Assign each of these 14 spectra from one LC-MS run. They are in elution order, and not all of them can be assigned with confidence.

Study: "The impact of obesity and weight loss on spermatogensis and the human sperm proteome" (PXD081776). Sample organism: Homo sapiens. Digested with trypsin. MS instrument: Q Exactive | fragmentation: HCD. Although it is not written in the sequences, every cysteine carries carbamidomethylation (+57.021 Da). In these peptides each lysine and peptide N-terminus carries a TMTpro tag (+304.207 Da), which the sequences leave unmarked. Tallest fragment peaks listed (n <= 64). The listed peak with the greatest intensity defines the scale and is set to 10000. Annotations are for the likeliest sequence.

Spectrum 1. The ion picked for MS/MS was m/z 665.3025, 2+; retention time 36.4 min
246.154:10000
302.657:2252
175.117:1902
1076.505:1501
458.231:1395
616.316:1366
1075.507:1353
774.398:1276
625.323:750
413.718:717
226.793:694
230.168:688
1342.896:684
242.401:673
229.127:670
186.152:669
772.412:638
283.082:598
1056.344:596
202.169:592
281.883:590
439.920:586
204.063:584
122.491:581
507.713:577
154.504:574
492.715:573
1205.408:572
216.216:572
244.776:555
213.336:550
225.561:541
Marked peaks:
- y1, 175.117
- y2-17, 229.127
- y2, 246.154
- y4, 458.231
- precursor-98^2, 616.316
- b6-98, 774.398
Proposed peptide: GTGNAS(+79.97)PDAR
Reliability: 80%
Close rivals: GT(+79.97)GNASPDAR [10%]
Source protein: Protein unc-13 homolog B (UNC13B, O14795) | Precursor neutral mass: 1328.590 Da

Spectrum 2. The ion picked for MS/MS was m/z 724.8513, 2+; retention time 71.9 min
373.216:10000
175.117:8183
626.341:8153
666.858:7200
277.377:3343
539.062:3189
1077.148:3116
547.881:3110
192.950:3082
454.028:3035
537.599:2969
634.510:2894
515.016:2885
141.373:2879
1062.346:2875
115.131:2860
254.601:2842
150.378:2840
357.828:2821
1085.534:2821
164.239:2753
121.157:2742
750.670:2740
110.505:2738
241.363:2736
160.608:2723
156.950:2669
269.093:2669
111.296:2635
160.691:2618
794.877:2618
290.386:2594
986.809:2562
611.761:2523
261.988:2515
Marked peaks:
- y1, 175.117
- y3, 373.216
- b3, 626.341
Proposed peptide: GTYVPSS(+79.97)PTR
Reliability: 75%
Close rivals: GTYVPS(+79.97)SPTR [15%]
Source protein: WD repeat domain phosphoinositide-interacting protein 2 (WIPI2, Q9Y4P8) | Precursor neutral mass: 1447.688 Da

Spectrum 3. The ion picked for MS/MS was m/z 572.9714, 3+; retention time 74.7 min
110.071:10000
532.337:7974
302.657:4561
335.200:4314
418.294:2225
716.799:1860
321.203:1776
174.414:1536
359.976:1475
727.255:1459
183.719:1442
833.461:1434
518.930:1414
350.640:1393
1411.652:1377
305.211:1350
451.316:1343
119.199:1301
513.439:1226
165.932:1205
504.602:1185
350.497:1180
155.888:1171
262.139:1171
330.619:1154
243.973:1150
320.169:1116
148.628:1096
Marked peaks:
- immonium H, 110.071
- b3^2, 335.200
- b1, 418.294
- y1, 451.316
- b2, 532.337
Proposed peptide: LNHVTSET(+79.97)K
Reliability: 50%
Close rivals: LNHVT(+79.97)SETK [25%]; LNHVTS(+79.97)ETK [20%]
Source protein: Polyamine-modulated factor 1-binding protein 1 (PMFBP1, Q8TBY8) | Precursor neutral mass: 1715.892 Da

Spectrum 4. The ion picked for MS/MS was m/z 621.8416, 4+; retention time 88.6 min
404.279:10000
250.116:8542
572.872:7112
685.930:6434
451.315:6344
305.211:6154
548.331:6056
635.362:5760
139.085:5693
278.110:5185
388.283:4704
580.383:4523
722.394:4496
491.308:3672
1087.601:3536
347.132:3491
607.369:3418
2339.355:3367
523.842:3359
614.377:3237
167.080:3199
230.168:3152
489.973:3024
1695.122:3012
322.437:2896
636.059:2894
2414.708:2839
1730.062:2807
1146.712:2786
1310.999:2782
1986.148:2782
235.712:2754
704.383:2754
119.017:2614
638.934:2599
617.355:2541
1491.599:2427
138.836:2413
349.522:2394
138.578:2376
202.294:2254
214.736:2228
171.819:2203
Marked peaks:
- tag ion, 305.211
- b1, 404.279
- y1, 451.315
- y7^3, 489.973
- b2, 491.308
- y3^2, 523.842
- b3, 548.331
- y4^2, 580.383
- a4, 607.369
- y2, 614.377
- b4-18, 617.355
- b4, 635.362
- y6^2, 685.930
- b5-18, 704.383
- b5, 722.394
Proposed peptide: VSGSSQS(+79.97)PPNLKYK
Reliability: 99%
Modified residues: phosphorylation on S7 | Formula: C89[13C]21H182N21[15N]6O34P | Matched intensity: 43% | Cleavages seen: 11 of 13 | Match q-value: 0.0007 | Source protein: A-kinase anchor protein 3 (AKAP3, O75969) | Precursor neutral mass: 2483.337 Da

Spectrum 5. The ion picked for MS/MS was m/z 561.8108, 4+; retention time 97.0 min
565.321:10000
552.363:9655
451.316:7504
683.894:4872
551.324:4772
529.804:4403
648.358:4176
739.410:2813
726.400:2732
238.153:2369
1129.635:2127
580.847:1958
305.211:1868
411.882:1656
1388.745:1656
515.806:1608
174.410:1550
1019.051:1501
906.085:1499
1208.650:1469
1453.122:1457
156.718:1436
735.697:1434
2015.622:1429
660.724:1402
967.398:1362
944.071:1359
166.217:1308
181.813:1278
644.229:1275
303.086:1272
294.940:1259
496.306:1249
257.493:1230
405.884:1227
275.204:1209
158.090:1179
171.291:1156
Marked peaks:
- tag ion, 305.211
- y1, 451.316
- b7^2, 529.804
- y2, 552.363
- b8^2, 565.321
- b10-98^2, 648.358
- b8, 1129.635
Proposed peptide: VLRAPCGAPS(+79.97)VTVTK
Reliability: 75%
Close rivals: VLRAPCGAPSVT(+79.97)VTK [10%]
Source protein: Outer dense fiber protein 2 (ODF2, Q5BJF6) | Precursor neutral mass: 2243.214 Da

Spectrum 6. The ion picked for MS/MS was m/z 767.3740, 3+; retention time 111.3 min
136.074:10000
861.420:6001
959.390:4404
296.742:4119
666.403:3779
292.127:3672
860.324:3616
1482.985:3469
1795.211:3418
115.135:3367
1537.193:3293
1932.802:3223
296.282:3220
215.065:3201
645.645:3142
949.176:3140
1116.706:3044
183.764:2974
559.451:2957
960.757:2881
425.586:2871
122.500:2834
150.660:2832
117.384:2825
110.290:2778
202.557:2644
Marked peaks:
- immonium Y, 136.074
- y3, 666.403
- b5, 860.324
- b6-98, 861.420
- b6, 959.390
Proposed peptide: SGDS(+79.97)EVYQLGDVSQK
Reliability: 45%
Close rivals: S(+79.97)GDSEVYQLGDVSQK [15%]
Precursor neutral mass: 2299.100 Da

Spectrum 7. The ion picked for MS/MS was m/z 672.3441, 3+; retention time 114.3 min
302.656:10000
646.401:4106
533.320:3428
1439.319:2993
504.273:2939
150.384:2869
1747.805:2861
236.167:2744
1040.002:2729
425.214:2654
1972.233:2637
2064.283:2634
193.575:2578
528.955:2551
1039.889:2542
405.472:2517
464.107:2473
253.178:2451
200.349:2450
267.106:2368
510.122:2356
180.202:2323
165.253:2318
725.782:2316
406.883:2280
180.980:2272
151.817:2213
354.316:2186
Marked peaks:
- y4, 504.273
- b2, 533.320
- b3, 646.401
Proposed peptide: EVLAS(+79.97)SQEALVVTER
Reliability: 30%
Close rivals: EVLASS(+79.97)QEALVVTER [25%]
Precursor neutral mass: 2014.010 Da

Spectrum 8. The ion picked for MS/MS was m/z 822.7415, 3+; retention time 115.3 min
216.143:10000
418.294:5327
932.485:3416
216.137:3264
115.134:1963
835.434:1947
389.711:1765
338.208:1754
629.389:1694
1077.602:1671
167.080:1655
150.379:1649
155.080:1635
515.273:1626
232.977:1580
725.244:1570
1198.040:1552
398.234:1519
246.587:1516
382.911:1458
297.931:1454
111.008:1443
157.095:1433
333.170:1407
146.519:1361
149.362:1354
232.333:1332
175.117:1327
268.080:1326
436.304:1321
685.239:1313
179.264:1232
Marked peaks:
- y1, 175.117
- y8^2, 389.711
- b1, 418.294
- y11^2, 515.273
- b3, 629.389
- y9, 835.434
- y10, 932.485
Proposed peptide: LPNLSS(+79.97)PSAEGPPGPPSGPAPR
Reliability: 50%
Close rivals: LPNLS(+79.97)SPSAEGPPGPPSGPAPR [30%]; LPNLSSPS(+79.97)AEGPPGPPSGPAPR [5%]
Source protein: Target of Myb1 membrane trafficking protein (TOM1, O60784) | Precursor neutral mass: 2465.203 Da

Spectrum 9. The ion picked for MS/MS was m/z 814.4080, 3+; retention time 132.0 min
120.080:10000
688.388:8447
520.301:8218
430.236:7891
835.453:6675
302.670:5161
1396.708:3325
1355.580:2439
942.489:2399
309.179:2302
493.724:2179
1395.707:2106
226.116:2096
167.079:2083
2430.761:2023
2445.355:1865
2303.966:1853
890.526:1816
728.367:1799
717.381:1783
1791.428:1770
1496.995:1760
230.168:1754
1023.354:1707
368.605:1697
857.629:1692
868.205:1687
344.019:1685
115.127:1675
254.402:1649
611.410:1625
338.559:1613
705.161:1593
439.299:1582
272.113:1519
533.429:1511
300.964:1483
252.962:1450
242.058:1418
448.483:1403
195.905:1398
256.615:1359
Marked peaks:
- immonium F, 120.080
- int PQ, 226.116
- y4, 430.236
- b3, 520.301
- b5, 688.388
- y7, 717.381
- b6, 835.453
- y9, 942.489
- y14-98, 1395.707
- y14-98 M+1, 1396.708
Proposed peptide: GGTPAFLPSSLS(+79.97)PQSSLPASR
Reliability: 75%
Close rivals: GGTPAFLPS(+79.97)SLSPQSSLPASR [10%]; GGTPAFLPSS(+79.97)LSPQSSLPASR [5%]
Source protein: PDZ and LIM domain protein 2 (PDLIM2, Q96JY6) | Precursor neutral mass: 2440.202 Da

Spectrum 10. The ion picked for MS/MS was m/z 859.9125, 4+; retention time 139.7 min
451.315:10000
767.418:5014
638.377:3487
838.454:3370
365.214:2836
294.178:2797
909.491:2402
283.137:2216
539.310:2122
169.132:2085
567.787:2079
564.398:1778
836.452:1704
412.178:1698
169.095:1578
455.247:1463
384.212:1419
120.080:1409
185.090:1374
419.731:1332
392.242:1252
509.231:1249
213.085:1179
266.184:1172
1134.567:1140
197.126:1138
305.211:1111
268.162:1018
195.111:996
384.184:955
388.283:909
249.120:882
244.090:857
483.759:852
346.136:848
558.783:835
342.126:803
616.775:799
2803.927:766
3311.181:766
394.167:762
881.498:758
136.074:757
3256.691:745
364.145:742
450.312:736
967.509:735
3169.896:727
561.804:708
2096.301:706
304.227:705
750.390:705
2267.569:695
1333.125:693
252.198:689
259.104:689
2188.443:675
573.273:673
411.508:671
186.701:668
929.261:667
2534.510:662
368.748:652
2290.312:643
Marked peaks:
- immonium F, 120.080
- int PVA, 268.162
- int PAN, 283.137
- int PPV, 294.178
- tag ion, 305.211
- int PDE, 342.126
- int PPVA, 365.214
- b1, 392.242
- int PANE, 412.178
- y1, 451.315
- int PANEP, 509.231
- b2, 539.310
- y2, 564.398
- y7-98^2, 567.787
- y7^2, 616.775
- b3, 638.377
- b4, 767.418
- b5, 838.454
- a6, 881.498
- b6, 909.491
- y7-98, 1134.567
Proposed peptide: SFVEAAGTTNFPANEPPVAPDES(+79.97)CLK
Reliability: 90%
Modified residues: phosphorylation on S23 | Formula: C136[13C]14H233N32[15N]4O51PS | Matched intensity: 56% | Cleavages seen: 9 of 25 | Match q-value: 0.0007 | Source protein: A-kinase anchor protein 3 (AKAP3, O75969) | Precursor neutral mass: 3435.621 Da

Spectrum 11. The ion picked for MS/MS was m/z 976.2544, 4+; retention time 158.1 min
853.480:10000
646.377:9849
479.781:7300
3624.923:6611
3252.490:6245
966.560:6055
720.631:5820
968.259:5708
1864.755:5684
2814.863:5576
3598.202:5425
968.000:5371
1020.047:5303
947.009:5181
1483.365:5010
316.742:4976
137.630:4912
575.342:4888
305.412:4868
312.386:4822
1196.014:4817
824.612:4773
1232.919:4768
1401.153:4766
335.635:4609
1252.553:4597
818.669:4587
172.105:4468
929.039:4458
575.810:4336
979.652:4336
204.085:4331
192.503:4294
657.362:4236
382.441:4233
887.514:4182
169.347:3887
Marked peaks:
- b3, 575.342
- b4, 646.377
- y8, 853.480
- b6, 887.514
- y9, 966.560
Proposed peptide: AQAALQAVS(+79.97)AVQSGSLALSGGPSNEGTVLPGQSPVLR
Reliability: 25%
Close rivals: AQAALQAVSAVQS(+79.97)GSLALSGGPSNEGTVLPGQSPVLR [10%]; AQAALQAVSAVQSGS(+79.97)LALSGGPSNEGTVLPGQSPVLR [10%]; AQAALQAVSAVQSGSLALS(+79.97)GGPSNEGTVLPGQSPVLR [5%]
Precursor neutral mass: 3900.988 Da

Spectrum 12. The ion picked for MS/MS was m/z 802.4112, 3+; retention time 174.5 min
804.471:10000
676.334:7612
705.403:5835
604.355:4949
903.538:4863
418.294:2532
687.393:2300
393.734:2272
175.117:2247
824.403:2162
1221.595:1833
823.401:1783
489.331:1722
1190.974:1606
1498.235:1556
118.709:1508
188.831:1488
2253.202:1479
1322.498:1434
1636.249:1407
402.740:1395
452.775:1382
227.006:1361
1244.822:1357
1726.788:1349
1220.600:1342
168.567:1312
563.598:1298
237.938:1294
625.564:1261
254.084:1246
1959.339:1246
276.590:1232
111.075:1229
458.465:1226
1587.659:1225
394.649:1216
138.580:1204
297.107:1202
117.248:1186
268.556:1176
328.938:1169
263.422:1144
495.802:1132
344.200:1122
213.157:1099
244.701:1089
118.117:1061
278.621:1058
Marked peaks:
- y1, 175.117
- int VL, 213.157
- b1, 418.294
- b2, 489.331
- b3, 604.355
- y6, 676.334
- b4-18, 687.393
- b4, 705.403
- b5, 804.471
- y7, 823.401
- b6, 903.538
- y12-98, 1220.600
- y12-98 M+1, 1221.595
Proposed peptide: LADTVVLAGGS(+79.97)TLFPGFAER
Reliability: 60%
Close rivals: LADTVVLAGGST(+79.97)LFPGFAER [40%]
Source protein: Actin-like protein 10 (ACTL10, Q5JWF8) | Precursor neutral mass: 2404.212 Da

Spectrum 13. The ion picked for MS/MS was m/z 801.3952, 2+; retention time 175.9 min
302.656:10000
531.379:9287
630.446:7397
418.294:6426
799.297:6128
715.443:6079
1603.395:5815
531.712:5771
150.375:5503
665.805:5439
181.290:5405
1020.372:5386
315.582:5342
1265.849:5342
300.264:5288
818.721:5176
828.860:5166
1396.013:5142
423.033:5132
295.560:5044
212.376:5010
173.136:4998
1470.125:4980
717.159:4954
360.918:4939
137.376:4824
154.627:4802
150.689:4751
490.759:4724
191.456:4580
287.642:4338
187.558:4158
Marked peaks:
- b1, 418.294
- b2, 531.379
- b3, 630.446
Proposed peptide: IIVLDQS(+79.97)DLSD
Reliability: 70%
Close rivals: IIVLDQSDLS(+79.97)D [20%]
Source protein: Inactive serine/threonine-protein kinase TEX14 (TEX14, Q8IWB6) | Precursor neutral mass: 1600.776 Da

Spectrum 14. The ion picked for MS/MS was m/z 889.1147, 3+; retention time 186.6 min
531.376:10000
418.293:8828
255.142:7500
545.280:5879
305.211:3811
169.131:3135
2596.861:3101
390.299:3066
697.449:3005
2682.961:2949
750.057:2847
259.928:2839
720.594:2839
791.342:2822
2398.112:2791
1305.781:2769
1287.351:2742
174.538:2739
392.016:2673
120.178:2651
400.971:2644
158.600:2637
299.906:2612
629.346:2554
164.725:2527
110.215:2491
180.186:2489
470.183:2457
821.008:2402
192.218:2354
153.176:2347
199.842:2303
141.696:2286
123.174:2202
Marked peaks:
- y2-17, 255.142
- a1, 390.299
- b1, 418.293
- b2, 531.376
- y4, 545.280
- b4-98, 697.449
Proposed peptide: ILPS(+79.97)PVQGSSEDNLSLVCLPR
Reliability: 50%
Precursor neutral mass: 2664.322 Da